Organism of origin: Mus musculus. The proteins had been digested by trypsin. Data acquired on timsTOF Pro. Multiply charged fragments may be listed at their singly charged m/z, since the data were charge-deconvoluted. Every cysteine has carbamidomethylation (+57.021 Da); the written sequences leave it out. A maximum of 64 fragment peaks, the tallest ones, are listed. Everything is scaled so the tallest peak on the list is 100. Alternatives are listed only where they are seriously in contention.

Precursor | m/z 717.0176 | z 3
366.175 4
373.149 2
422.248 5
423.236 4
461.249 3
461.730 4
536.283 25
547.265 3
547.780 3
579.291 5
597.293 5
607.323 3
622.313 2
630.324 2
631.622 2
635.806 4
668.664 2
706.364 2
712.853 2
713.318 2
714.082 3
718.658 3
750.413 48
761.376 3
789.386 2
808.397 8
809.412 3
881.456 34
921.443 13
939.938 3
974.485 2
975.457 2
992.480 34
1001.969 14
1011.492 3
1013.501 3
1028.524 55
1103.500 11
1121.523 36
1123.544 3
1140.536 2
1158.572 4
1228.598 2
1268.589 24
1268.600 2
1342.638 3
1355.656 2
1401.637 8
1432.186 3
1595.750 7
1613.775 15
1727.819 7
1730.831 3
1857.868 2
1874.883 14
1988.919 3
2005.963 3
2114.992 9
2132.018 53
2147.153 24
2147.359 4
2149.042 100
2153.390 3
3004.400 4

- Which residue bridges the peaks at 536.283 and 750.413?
  A gap of 214.130 fits lysine (K) with hydroxyisobutyrylation, residue mass 214.132.

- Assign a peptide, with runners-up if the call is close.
  EVHIQAENAEFMK(hib)NFQK
Estimated probability: 90%
Alternative assignments: n/a

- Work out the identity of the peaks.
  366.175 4 b3
373.149 2 unassigned
422.248 5 y3
423.236 4 unassigned
461.249 3 b4-H2O
461.730 4 unassigned
536.283 25 y4
547.265 3 unassigned
547.780 3 unassigned
579.291 5 y8^2+
597.293 5 unassigned
607.323 3 b5
622.313 2 unassigned
630.324 2 unassigned
631.622 2 unassigned
635.806 4 unassigned
668.664 2 unassigned
706.364 2 unassigned
712.853 2 unassigned
713.318 2 unassigned
714.082 3 unassigned
718.658 3 unassigned
750.413 48 y5
761.376 3 unassigned
789.386 2 b7-H2O
808.397 8 unassigned
809.412 3 unassigned
881.456 34 y6
921.443 13 b8
939.938 3 unassigned
974.485 2 b9-H2O
975.457 2 b9-NH3
992.480 34 b9
1001.969 14 b16^2+
1011.492 3 y7-NH3
1013.501 3 unassigned
1028.524 55 y7
1103.500 11 b10-H2O
1121.523 36 b10
1123.544 3 unassigned
1140.536 2 y8-NH3
1158.572 4 unassigned
1228.598 2 y9
1268.589 24 b11
1268.600 2 unassigned
1342.638 3 y10
1355.656 2 unassigned
1401.637 8 unassigned
1432.186 3 unassigned
1595.750 7 b13-H2O
1613.775 15 b13
1727.819 7 b14
1730.831 3 unassigned
1857.868 2 b15-NH3
1874.883 14 b15
1988.919 3 unassigned
2005.963 3 unassigned
2114.992 9 unassigned
2132.018 53 unassigned
2147.153 24 unassigned
2147.359 4 unassigned
2149.042 100 precursor
2153.390 3 unassigned
3004.400 4 unassigned

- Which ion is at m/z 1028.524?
  m/z 1028.524, ion y7, the last 7 residues (FMKNFQK), charge 1+.

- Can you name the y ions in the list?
  y3, y4, y5, y6, y7, y8, y9 and y10.